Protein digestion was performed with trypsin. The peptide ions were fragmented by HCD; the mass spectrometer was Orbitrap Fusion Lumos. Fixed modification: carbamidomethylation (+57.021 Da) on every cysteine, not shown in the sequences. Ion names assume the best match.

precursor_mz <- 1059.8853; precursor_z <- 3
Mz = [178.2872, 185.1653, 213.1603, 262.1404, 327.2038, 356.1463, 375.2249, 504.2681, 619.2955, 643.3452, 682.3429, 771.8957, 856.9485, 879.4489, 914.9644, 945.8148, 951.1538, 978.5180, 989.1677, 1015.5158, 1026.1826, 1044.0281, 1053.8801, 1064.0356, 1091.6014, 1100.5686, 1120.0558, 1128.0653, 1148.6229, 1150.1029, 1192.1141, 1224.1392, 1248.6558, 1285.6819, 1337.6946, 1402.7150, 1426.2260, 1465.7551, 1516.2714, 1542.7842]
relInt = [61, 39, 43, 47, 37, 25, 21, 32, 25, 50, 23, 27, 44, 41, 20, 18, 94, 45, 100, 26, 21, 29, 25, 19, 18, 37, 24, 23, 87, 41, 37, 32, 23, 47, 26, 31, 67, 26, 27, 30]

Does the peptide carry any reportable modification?
No, none to report.

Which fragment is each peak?
y2 +DK (262.14); y3 +I (375.22); y4 +E (504.27); y5 +D (619.30); y7 +FI (879.45); y8 +V (978.52); y9 +I (1091.60); y10 +G (1148.62); y11 +H (1285.68); y11++ (643.35); y13 +EQ (1542.78); y13++ (771.90); y15++ +AV (856.95); y19++ (1064.04); y20++ +Q (1128.07); y21++ +K (1192.11); y22++ +L (1248.66); y25++ +PEE (1426.23); y25+++ (951.15); y26+++ +N (989.17); b2 +LV (213.16); b3 +N (327.20); b6 +PEE (682.34); b13 (1465.76); b18++ (1015.52); b19++ +G (1044.03); b20++ +I (1100.57); b21++ +V (1150.10); b24++ +FID (1337.69); b27++ +EID (1516.27); a2 (185.17); parent-H2O+++ (1053.88); PEE internal (356.15)

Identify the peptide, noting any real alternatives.
LVNPEELKQDAIDAVEQHGIVFIDEIDK [firm]